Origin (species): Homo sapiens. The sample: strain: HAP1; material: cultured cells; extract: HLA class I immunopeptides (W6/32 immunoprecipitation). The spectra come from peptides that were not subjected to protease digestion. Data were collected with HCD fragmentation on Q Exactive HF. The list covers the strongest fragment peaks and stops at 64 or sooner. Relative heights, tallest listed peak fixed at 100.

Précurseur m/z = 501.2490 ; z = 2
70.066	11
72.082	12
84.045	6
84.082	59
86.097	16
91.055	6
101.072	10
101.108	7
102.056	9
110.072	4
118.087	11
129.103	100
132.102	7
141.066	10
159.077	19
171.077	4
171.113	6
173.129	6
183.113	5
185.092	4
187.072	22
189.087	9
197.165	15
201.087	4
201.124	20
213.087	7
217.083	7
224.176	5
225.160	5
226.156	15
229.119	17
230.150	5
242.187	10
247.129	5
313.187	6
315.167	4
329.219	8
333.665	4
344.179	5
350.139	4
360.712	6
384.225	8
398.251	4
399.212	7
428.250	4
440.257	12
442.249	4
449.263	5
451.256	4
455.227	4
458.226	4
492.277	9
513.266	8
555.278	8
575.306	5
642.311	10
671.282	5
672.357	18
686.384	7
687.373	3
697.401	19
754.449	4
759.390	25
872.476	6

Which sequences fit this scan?
- GEQTKNPDL	99%

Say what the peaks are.
84.082 imm. K-NH3, 187.072 b2, 159.077 a2, 229.119 y2-H2O, 86.097 imm. L/I, 70.066 imm. P, 101.072 imm. Q, 102.056 imm. E, 399.212 y7-H2O(2+), 132.102 y1, 101.108 imm. K, 84.045 imm. E-H2O, 344.179 y3, 247.129 y2, 458.226 y4, 687.373 y6
Probable second peptide in the scan: KLSPKAEEV, charge 2, m/z 500.79; its peaks: 118.087 y1, 242.187 b2, 329.219 b3, 575.306 y5, 672.357 y6, 754.449 b7, 759.390 y7, 872.476 y8